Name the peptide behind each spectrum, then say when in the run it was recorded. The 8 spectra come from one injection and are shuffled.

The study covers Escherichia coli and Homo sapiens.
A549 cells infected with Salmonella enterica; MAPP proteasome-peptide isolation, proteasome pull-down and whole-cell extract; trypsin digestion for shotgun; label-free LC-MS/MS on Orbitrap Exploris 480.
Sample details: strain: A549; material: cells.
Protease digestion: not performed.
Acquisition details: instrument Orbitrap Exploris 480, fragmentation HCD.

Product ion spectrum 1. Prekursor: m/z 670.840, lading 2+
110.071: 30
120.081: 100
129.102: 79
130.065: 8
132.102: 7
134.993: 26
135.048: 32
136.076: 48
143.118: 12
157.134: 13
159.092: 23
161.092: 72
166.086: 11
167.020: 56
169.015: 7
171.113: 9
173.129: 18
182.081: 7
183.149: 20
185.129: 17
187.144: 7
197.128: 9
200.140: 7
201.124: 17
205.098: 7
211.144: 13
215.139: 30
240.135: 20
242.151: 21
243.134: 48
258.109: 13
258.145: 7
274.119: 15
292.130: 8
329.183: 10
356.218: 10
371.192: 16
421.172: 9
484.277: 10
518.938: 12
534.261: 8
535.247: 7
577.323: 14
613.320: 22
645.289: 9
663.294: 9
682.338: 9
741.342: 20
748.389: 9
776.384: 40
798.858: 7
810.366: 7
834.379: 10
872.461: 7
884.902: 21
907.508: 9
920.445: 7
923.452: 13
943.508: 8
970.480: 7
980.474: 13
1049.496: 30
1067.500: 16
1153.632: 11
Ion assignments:
ion	m/z
y2	161.09
b2	243.13
b3	356.22
b4	484.28
b5	613.32
b6	776.38
b7	923.45
b8	980.47
b9	1067.50
b9-H2O	1049.50
a2	215.14
a6	748.39
int GSL-H2O	240.14
int GSL	258.15
int FGS-H2O	274.12
int FGS	292.13
int GSLA	329.18
int ELQ	371.19
int QEY	421.17
imm(F)	120.08
imm(Y)	136.08
Assignment: LELQEYFGSLAA - confident, 99%
Elution time: 85.6 minutes

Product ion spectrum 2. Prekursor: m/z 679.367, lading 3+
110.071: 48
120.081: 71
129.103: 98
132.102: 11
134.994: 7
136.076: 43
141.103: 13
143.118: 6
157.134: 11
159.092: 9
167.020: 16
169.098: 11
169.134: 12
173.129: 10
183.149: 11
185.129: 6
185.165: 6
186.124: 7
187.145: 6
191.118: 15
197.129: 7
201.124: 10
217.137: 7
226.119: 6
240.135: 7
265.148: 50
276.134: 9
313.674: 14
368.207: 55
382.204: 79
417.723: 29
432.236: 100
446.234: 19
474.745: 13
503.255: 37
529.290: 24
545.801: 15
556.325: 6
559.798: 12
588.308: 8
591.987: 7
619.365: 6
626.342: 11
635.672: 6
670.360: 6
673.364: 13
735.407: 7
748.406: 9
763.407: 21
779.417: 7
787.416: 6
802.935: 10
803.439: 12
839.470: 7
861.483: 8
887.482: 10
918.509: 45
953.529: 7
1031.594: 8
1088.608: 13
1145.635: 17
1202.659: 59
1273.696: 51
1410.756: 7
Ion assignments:
ion	m/z
y1	132.10
y5	619.37
y6	748.41
y7	861.48
y8	918.51
y9	1031.59
y10	1088.61
y11	1145.64
y12	1202.66
y13	1273.70
y14	1410.76
y16^2+	802.94
b4	432.24
b5	529.29
b5^2+	265.15
b6	626.34
b6^2+	313.67
b7	763.41
b7^2+	382.20
b8^2+	417.72
b9^2+	446.23
b10^2+	474.75
b11^2+	503.26
b12^2+	559.80
b13^2+	588.31
b16^2+	787.42
b18^2+	887.48
a7	735.41
precursor-H2O^3+	673.36
int AP-CO	141.10
int AP	169.10
int VT-CO	173.13
int VT	201.12
int GAP	226.12
int FGA	276.13
imm(H)	110.07
imm(F)	120.08
y16^2+ isotope	803.44
Assignment: RFGAPPHAGGGIGLERVTML - confident, 99%
Elution time: 58.0 minutes

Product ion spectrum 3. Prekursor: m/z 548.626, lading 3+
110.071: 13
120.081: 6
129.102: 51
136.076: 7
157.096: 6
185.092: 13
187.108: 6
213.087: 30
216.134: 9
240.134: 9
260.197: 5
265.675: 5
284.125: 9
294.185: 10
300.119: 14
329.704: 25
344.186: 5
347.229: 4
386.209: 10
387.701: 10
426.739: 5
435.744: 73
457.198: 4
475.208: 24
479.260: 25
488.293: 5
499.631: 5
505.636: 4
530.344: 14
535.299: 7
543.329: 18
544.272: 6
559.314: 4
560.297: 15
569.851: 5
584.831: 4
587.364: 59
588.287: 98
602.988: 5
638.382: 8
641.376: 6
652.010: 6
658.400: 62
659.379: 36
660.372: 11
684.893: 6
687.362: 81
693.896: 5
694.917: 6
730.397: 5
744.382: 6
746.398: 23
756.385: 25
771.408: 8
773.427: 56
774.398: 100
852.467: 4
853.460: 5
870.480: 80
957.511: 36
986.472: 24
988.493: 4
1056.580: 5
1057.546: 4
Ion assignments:
ion	m/z
y5	530.34
y5^2+	265.68
y6	587.36
y6^2+	294.19
y7	658.40
y7^2+	329.70
y8	773.43
y9	870.48
y9^2+	435.74
y10	957.51
y10^2+	479.26
y11	1056.58
y15^2+	744.38
b4	475.21
b5	588.29
b6	687.36
b6^2+	344.19
b7	774.40
b7^2+	387.70
b9	986.47
y7-NH3	641.38
y9-H2O	852.47
y9-NH3	853.46
y9-H2O^2+	426.74
b4-H2O	457.20
b7-H2O	756.39
a5	560.30
a7	746.40
int SP-CO	157.10
int SP	185.09
int VS	187.11
int PD	213.09
int PDA	284.13
int SPD	300.12
Assignment: RNCTIVSPDAGGAKRV - confident, 99%
Elution time: 27.4 minutes

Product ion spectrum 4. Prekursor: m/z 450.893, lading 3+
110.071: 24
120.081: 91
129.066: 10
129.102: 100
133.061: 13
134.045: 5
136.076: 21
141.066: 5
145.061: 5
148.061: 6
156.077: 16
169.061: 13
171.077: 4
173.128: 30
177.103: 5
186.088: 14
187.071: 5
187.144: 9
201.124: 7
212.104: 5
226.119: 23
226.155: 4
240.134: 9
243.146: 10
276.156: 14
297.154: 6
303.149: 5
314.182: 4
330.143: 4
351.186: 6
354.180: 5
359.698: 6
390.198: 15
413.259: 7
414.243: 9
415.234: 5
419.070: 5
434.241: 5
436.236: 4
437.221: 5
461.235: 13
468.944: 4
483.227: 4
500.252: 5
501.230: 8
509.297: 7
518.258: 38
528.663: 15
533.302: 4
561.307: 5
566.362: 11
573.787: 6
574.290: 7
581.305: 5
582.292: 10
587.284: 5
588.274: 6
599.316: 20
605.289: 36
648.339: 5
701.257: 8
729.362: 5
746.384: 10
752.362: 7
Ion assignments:
ion	m/z
y1	148.06
y2	276.16
y3	390.20
y4	461.24
y5	518.26
y6	605.29
y6^2+	303.15
y7	752.36
b2	186.09
b3	314.18
b6	599.32
b7	746.38
y5-H2O	500.25
y5-NH3	501.23
y6-H2O	587.28
y11-H2O^2+	574.29
b2-NH3	169.06
b3-NH3	297.15
b6-H2O	581.31
b6-NH3	582.29
b7-NH3	729.36
int GA	129.07
int SG	145.06
int GE	187.07
int NK	243.15
int SGAN	330.14
imm(F)	120.08
Assignment: GQKVGEFSGANKE - confident, 99%
Elution time: 19.7 minutes

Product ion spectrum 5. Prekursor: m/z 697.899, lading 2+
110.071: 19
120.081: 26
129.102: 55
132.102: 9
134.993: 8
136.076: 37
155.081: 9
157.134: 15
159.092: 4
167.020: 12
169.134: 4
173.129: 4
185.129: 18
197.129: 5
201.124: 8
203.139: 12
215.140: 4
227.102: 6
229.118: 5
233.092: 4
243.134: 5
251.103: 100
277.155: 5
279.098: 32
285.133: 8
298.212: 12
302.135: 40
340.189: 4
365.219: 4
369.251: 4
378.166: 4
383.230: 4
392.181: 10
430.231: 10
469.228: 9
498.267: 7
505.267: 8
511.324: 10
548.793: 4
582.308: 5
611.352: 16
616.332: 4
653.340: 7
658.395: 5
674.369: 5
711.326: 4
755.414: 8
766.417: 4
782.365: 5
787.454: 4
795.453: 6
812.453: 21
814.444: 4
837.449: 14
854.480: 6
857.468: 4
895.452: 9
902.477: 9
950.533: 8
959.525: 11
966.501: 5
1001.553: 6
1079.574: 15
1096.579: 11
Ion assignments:
ion	m/z
y1	132.10
y2	203.14
b2	185.13
b3	298.21
b4	369.25
b8	611.35
b10	837.45
b11	950.53
b12	1079.57
a2	157.13
Assignment: ALIAGGGAPEIELAL - confident, 99%
Probably co-isolated: DYVDLYLIHFPVSVKPGE (3+), giving b2 279.10, y3 302.14, b3 378.17, y4 430.23, y6 616.33, y8 812.45, y9 959.53, y10 1096.58
Elution time: 88.0 minutes

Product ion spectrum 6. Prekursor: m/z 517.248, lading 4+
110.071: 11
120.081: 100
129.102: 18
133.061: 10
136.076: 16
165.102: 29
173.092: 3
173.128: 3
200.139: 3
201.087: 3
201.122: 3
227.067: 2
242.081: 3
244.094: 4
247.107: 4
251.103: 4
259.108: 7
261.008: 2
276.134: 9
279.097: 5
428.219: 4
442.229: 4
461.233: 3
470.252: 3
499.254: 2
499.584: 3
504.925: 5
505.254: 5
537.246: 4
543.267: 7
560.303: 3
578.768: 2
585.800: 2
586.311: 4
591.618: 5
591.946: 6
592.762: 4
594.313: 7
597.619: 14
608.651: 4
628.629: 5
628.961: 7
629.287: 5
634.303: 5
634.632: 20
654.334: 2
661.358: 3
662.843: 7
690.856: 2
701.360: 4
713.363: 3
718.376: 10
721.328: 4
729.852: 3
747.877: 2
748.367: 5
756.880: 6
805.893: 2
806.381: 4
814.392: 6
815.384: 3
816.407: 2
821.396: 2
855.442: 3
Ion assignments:
ion	m/z
y1	133.06
y4	461.23
y5	560.30
y6	661.36
y7	718.38
y8	855.44
y8^2+	428.22
y11^2+	594.31
y12^2+	662.84
y12^3+	442.23
y13^2+	713.36
y14^2+	756.88
y14^3+	504.93
y15^2+	814.39
y15^3+	543.27
y16^3+	597.62
b2	276.13
y2-H2O	244.09
y11-NH3^2+	585.80
y12-NH3^2+	654.33
y14-H2O^2+	747.88
y14-NH3^2+	748.37
y15-NH3^2+	805.89
b2-NH3	259.11
int AE-CO	173.09
int TV-CO	173.13
int KA	200.14
int AE	201.09
int TV	201.12
int YD-CO	251.10
int YD	279.10
int HGKF	470.25
imm(H)	110.07
imm(F)	120.08
imm(Y)	136.08
Assignment: FQYDSTHGKFHGTVKAEN - confident, 99%
Elution time: 26.3 minutes

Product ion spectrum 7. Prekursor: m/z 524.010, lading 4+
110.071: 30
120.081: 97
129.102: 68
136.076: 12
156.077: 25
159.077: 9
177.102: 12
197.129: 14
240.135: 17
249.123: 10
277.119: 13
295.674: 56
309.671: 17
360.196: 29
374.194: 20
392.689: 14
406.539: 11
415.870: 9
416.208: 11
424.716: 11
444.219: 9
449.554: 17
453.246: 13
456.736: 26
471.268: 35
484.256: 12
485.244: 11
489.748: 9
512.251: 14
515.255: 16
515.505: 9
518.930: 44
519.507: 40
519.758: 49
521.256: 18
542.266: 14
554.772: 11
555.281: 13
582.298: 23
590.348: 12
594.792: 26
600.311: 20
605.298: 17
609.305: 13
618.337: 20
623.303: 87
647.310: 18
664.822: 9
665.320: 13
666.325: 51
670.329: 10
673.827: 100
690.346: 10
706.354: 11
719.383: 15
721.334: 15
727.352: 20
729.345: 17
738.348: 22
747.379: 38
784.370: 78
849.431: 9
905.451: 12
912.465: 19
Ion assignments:
ion	m/z
y1	156.08
y4	542.27
y5	670.33
y6	727.35
y7	784.37
y7^2+	392.69
y8	912.47
y8^2+	456.74
y9^2+	521.26
y10^2+	594.79
y11^2+	623.30
y11^3+	415.87
y12^2+	673.83
y12^3+	449.55
y13^2+	738.35
b4	471.27
b5	618.34
b5^2+	309.67
b6	747.38
b6^2+	374.19
b7^2+	424.72
b8	905.45
y9-H2O^2+	512.25
y12-H2O^2+	664.82
y12-NH3^2+	665.32
y13-H2O^2+	729.35
b7-NH3^2+	416.21
b8-H2O^2+	444.22
a6	719.38
precursor-H2O^4+	519.51
precursor-NH3^4+	519.76
int TG	159.08
int EF-CO	249.12
int EF	277.12
int QTRE	515.26
imm(H)	110.07
imm(F)	120.08
Assignment: RKGEFETGFEKGGQTREH - confident, 99%
Elution time: 19.5 minutes

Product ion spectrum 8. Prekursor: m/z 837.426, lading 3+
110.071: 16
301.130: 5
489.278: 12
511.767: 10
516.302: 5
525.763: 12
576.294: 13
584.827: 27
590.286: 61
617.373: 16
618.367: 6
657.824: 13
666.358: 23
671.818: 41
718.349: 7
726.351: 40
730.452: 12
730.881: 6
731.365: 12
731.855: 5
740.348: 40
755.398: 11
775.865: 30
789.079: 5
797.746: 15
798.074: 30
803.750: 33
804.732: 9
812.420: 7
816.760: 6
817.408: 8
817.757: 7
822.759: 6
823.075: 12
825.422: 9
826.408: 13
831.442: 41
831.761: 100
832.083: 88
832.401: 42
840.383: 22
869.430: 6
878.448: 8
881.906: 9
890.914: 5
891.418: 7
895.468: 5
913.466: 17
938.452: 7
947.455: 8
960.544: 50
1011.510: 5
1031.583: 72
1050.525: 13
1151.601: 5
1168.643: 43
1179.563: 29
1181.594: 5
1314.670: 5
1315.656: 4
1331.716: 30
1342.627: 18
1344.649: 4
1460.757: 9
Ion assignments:
ion	m/z
y4	489.28
y5	617.37
y6	730.45
y8	960.54
y9	1031.58
y9^2+	516.30
y10	1168.64
y10^2+	584.83
y11	1331.72
y11^2+	666.36
y12	1460.76
y12^2+	730.88
y15^2+	878.45
b6	755.40
b7	812.42
b8	913.47
b9	1050.53
b9^2+	525.76
b10	1179.56
b10^2+	590.29
b11	1342.63
b11^2+	671.82
b12^2+	740.35
b13^2+	775.87
b14^2+	840.38
b15^2+	890.91
b16^2+	947.46
b17^2+	1011.51
y10-NH3	1151.60
y11-NH3	1314.67
y15-H2O^2+	869.43
b8-H2O	895.47
b15-H2O^2+	881.91
b16-H2O^2+	938.45
precursor-NH3^3+	831.76
int YH	301.13
imm(H)	110.07
b15^2+ isotope	891.42
Assignment: RLNFSHGTHEYHAETIKNVRT - confident, 99%
Elution time: 28.5 minutes